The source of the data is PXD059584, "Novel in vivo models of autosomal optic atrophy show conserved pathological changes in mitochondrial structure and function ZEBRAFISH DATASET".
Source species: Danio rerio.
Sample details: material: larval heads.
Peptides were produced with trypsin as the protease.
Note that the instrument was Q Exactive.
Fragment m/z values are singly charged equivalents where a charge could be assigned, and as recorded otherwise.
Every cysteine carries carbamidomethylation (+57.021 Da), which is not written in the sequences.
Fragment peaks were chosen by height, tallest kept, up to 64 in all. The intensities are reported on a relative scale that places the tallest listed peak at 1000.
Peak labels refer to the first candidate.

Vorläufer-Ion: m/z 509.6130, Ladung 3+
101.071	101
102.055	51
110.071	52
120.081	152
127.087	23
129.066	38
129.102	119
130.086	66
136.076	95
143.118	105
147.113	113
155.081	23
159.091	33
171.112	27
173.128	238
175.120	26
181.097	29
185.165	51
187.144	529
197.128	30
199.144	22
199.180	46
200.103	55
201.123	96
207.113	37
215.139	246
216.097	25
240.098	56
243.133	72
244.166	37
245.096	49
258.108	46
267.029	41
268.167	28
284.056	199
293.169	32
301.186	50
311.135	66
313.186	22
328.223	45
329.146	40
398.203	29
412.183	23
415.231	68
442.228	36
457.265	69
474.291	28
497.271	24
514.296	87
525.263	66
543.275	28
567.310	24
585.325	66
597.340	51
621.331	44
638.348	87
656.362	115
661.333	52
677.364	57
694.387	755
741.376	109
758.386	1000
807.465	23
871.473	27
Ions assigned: 101.07 imm Q, 102.06 imm E, 127.09 GP-CO internal, 129.10 y1-H2O, 130.09 y1-NH3, 147.11 y1, 155.08 GP internal, 187.14 a2, 197.13 b2-H2O, 200.10 QA internal, 215.14 b2, 240.10 EQ-H2O internal, 243.13 IE internal, 244.17 y2, 245.10 PM[+15.9949] internal, 258.11 EQ internal, 301.19 y3, 311.14 EQA-H2O internal, 313.19 QAL internal, 328.22 b3, 329.15 EQA internal, 398.20 y4-NH3, 415.23 y4, 442.23 IEQA internal, 457.27 b4, 497.27 y5-NH3, 514.30 y5, 567.31 b5-H2O, 585.33 b5, 638.35 b6-H2O, 656.36 b6, 661.33 y6, 694.39 y7-CH4SO, 758.39 y7, 871.47 y8
Ranked matches:
#1 TIIEQALPM[+15.9949]VNGPK 95%
Monoisotopic mass: 1525.8174 Da
Error: -0.2 ppm
Cleavages seen: 12 of 13
From protein: Vitellogenin 2 (vtg2, Q1MTC4)
Protein positions: 746-759
Organism: Danio rerio
Precursor neutral mass: 1525.817 Da